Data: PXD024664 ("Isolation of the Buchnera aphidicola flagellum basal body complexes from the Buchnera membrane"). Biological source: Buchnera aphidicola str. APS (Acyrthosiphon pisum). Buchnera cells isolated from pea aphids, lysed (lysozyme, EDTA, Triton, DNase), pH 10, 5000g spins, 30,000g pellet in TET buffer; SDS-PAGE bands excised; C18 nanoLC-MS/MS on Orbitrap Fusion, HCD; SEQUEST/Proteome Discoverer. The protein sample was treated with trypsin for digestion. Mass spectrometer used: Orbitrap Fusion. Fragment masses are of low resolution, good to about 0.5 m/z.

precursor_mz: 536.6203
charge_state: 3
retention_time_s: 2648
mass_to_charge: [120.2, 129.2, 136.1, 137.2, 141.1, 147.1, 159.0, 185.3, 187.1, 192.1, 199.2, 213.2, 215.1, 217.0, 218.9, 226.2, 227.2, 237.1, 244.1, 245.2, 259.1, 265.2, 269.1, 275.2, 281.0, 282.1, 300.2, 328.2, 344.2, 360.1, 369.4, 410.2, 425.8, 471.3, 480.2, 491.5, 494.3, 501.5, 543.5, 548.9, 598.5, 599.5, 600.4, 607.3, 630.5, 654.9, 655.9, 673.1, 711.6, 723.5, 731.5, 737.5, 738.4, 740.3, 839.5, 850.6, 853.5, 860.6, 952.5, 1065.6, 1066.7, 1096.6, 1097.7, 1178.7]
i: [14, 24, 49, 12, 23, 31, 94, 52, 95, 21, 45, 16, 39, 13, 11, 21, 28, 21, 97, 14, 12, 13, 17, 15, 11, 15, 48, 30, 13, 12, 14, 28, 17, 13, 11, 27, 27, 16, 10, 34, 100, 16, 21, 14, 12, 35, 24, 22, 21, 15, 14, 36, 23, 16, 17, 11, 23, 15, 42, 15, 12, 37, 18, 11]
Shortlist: {"DALIVDMIHENIPK": 0.99}
Modifications: none
Formula: C71H118N18O22S
Explained intensity: 56%
Backbone bonds with an ion: 11 of 13
From protein: Dihydrolipoyl dehydrogenase (lpdA, P57303)
Position in protein: 246-259
Neutral mass: 1606.839 Da
Residues the ladder does not order: D1-A2, N11-I12
Explained peaks:
129.2 y1-H2O
147.1 y1
159.0 a2
187.1 b2
226.2 y2-H2O
227.2 y2-NH3
244.1 y2
282.1 b3-H2O
300.2 b3
328.2 y8^3
369.4 y6^2
425.8 y7^2
471.3 y4
491.5 y8^2
494.3 b5-H2O
548.9 y9^2
598.5 y10^2
600.4 y5
654.9 y11^2
711.6 y12^2
731.5 b13^2
737.5 y6
850.6 y7
853.5 b8-H2O
1096.6 y9
1097.7 y9 13C